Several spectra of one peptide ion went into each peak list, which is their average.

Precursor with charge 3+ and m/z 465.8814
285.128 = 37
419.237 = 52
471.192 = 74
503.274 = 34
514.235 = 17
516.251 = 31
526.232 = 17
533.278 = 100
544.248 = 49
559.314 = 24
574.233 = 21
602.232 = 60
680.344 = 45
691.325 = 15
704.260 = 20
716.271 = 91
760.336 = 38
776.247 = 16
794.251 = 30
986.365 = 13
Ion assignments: b2 (285.13) | y3 (419.24) | b4 (471.19) | y4-NH3 (516.25) | y4 (533.28) | a5 (574.23) | b5 (602.23) | y5 (680.34) | b6 (716.27)
Best match: FHADMNFNMLR
P(correct): 99%
Modifications: none
Formula: C61H90N18O16S2
Intensity explained: 65%

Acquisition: Species: Zea mays. MS/MS fragmentation: CID.